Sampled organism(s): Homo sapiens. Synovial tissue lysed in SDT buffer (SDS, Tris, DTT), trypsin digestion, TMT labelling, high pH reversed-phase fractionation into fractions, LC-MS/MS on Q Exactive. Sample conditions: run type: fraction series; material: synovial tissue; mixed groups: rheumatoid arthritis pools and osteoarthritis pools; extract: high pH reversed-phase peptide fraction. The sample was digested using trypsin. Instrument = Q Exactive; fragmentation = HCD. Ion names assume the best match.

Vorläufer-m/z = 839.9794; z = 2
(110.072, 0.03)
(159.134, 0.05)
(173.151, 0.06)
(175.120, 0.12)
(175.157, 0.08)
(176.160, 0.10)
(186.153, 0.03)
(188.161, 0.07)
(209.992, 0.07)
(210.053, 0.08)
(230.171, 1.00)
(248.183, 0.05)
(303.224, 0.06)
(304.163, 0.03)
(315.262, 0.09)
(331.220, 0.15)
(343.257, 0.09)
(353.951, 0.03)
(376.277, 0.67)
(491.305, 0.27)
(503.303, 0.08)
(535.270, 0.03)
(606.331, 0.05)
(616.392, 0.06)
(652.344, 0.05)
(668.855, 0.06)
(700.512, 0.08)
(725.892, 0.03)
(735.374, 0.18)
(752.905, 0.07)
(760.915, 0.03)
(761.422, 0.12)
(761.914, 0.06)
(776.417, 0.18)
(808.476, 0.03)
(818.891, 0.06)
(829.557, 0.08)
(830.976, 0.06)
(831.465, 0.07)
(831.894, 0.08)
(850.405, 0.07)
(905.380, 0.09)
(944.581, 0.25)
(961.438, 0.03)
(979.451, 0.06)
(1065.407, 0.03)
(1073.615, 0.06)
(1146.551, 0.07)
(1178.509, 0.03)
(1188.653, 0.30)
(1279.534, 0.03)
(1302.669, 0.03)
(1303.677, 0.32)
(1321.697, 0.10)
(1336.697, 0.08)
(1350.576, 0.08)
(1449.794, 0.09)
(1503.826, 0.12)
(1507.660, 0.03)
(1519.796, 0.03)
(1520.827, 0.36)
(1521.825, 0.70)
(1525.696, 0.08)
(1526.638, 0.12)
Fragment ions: 376.277 is y1; 491.305 is y2; 606.331 is y3; 735.374 is y4; 850.405 is y5; 979.451 is y6; 1336.697 is y7; 668.855 is y7(2+); 343.257 is b1; 700.512 is b2; 829.557 is b3; 944.581 is b4; 1073.615 is b5; 1188.653 is b6; 1303.677 is b7; 652.344 is b7(2+); 961.438 is y6-H2O; 315.262 is a1; 830.976 is p-H2O(2+); 831.465 is p-NH3(2+); 230.171 is tag ion
Peptide candidates:
- [TMT6plex]-IK[TMT6plex]EDEDDK[TMT6plex] [99%]
Modified residues: a TMT 6/10/11-plex tag on the N-terminus, a TMT 6/10/11-plex tag on K2 and a TMT 6/10/11-plex tag on K8; Molecular formula: C64[13C]12H126N13[15N]3O25; Mass error: +2.9 ppm; Matched intensity: 51%; Observed mass: 1677.944 Da